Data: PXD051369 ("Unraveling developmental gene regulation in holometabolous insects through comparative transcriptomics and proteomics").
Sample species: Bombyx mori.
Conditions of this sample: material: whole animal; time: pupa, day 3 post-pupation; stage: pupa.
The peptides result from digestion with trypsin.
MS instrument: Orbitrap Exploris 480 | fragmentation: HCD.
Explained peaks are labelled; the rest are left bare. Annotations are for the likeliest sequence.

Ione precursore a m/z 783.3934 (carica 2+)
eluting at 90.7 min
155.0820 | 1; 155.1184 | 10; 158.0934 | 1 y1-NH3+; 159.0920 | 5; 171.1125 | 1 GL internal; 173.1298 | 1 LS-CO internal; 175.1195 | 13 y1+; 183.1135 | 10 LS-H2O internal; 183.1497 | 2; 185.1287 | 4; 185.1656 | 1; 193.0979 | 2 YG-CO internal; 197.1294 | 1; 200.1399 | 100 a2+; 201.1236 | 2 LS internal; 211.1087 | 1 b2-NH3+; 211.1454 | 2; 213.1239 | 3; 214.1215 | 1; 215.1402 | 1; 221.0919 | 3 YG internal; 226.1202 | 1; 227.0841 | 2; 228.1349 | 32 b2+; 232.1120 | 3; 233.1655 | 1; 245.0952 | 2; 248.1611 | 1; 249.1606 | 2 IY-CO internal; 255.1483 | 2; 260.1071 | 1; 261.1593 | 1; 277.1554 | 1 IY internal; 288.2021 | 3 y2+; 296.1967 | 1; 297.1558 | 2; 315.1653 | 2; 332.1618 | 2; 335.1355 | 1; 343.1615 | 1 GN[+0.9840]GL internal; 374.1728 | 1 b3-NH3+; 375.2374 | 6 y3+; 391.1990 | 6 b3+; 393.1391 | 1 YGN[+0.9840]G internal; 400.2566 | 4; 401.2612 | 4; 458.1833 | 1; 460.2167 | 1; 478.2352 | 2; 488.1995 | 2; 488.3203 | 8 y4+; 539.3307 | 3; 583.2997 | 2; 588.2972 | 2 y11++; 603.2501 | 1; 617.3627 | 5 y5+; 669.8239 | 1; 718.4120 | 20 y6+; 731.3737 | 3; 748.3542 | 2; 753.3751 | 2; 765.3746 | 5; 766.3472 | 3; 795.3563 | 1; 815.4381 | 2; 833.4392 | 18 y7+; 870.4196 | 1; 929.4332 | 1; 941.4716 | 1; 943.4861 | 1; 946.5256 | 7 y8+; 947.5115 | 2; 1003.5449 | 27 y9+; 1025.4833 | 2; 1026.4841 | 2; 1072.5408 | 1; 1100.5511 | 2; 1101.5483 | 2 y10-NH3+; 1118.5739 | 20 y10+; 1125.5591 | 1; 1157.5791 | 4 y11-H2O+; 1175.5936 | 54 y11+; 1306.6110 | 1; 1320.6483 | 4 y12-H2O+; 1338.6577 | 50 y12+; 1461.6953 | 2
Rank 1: NIYGN[+0.9840]GLDTELSIR
Confidence: 0.99
Runners-up: none found
Mods: deamidation on N5 | Molecular formula: C67H108N18O25 | Mass error: -0.7 ppm | Intensity explained: 79% | Bonds covered: 12 of 13 | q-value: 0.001 | Taxon: Bombyx mori | Precursor neutral mass: 1564.772 Da